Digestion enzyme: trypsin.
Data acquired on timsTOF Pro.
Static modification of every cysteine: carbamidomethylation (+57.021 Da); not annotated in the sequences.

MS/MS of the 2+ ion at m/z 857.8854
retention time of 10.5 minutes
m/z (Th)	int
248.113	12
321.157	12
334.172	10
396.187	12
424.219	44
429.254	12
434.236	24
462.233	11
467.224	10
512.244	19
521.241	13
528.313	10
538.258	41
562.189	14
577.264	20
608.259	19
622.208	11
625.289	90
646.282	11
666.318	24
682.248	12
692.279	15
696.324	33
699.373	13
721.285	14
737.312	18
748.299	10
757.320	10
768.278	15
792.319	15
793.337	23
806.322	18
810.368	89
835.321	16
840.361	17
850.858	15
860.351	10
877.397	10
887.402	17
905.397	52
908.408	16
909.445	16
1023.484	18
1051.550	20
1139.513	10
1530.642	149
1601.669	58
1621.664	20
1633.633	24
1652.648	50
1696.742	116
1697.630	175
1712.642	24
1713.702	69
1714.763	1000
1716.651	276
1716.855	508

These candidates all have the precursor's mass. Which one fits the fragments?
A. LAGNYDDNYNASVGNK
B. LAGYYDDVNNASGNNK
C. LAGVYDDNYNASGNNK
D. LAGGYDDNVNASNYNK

Answer: D

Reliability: 0.99
Peak annotations: [(424.219, "y3"), (434.236, "a5"), (462.233, "b5"), (512.244, "y9^2"), (521.241, "y4-NH3"), (538.258, "y4"), (577.264, "b6"), (608.259, "y5-NH3"), (625.289, "y5"), (692.279, "b7"), (696.324, "y6"), (737.312, "y13^2"), (757.320, "y14-NH3^2"), (793.337, "y7-NH3"), (806.322, "b8"), (810.368, "y7"), (877.397, "a9"), (887.402, "b9-H2O"), (905.397, "b9"), (909.445, "y8"), (1023.484, "y9"), (1530.642, "y14"), (1601.669, "y15"), (1714.763, "parent")]